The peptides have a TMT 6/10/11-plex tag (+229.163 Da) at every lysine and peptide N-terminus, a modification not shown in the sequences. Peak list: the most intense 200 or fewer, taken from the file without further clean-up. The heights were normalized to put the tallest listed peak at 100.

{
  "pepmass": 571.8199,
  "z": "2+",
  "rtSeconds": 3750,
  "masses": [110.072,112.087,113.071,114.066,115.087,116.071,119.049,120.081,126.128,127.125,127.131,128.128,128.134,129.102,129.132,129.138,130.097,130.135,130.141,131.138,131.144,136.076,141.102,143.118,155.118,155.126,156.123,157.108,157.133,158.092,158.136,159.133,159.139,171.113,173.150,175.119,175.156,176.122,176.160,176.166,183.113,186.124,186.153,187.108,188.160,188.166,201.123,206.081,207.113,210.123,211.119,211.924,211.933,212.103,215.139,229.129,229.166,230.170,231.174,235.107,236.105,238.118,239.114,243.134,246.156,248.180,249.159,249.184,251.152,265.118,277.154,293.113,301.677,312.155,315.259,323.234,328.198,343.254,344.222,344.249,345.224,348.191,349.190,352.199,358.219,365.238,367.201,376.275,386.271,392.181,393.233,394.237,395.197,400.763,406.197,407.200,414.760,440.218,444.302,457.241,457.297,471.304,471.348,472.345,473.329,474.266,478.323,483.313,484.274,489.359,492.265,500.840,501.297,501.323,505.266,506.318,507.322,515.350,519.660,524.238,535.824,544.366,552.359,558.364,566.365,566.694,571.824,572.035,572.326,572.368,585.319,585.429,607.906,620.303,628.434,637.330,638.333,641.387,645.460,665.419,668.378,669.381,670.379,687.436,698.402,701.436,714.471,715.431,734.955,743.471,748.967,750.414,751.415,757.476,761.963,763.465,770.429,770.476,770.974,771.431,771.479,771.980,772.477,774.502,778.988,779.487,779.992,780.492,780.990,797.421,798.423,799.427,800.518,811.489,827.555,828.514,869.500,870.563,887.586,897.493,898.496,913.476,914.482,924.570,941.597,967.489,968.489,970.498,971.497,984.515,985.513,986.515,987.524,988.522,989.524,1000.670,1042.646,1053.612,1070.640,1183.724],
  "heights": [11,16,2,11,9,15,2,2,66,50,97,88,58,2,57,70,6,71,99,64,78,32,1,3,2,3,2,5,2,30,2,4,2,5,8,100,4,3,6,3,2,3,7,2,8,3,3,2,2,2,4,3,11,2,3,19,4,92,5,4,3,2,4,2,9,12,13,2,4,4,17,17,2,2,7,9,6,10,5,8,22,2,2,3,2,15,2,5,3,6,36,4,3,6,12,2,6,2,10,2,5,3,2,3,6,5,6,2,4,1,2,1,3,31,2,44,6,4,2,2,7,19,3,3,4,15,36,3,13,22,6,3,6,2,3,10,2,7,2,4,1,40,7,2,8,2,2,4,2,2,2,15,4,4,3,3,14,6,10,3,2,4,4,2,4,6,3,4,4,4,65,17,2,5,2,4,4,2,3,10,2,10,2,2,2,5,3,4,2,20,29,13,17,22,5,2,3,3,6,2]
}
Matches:
#1 YLYEVAR, 99%
Formula: C51[13C]4H84N11[15N]O14
Precursor mass error: -7.2 ppm
Cleavages seen: 6 of 6
Protein: Albumin (ALB, P35747)
Residues: 161-167
Protein's organism: Equus caballus
Order not shown by the fragments: none
Interpreted peaks:
112.087 → immonium R-NH3
126.128 → reporter ion
127.125 → reporter ion
127.131 → reporter ion
128.128 → reporter ion
128.134 → reporter ion
129.132 → reporter ion
129.138 → reporter ion
130.135 → reporter ion
130.141 → reporter ion
131.138 → reporter ion
131.144 → reporter ion
136.076 → immonium Y
157.108 → y1-H2O
158.092 → y1-NH3
175.119 → y1
176.122 → y1 M+1
229.129 → y2-NH3
230.170 → whole tag
231.174 → whole tag M+1
246.156 → y2
328.198 → y3-NH3
345.224 → y3
365.238 → a1
367.201 → y6-NH3++
392.181 → YEV internal
393.233 → b1
394.237 → b1 M+1
406.197 → LYE internal
407.200 → LYE internal M+1
457.241 → y4-NH3
474.266 → y4
478.323 → a2
505.266 → LYEV internal
506.318 → b2
507.322 → b2 M+1
571.824 → parent++
572.326 → parent++ M+1
620.303 → y5-NH3
637.330 → y5
638.333 → y5 M+1
641.387 → a3
669.381 → b3
670.379 → b3 M+1
750.414 → y6
751.415 → y6 M+1
770.429 → a4
771.431 → a4 M+1
798.423 → b4
799.427 → b4 M+1
869.500 → a5
897.493 → b5
898.496 → b5 M+1

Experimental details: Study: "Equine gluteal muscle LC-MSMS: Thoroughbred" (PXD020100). organism=Equus caballus. The sample: strain: Thoroughbred; material: gluteus medius muscle; mixed groups: 5 RER-susceptible and 5 control horses in one TMT11 multiplex. Proteins were subjected to digestion with trypsin. Mass spectrometer: Q Exactive HF.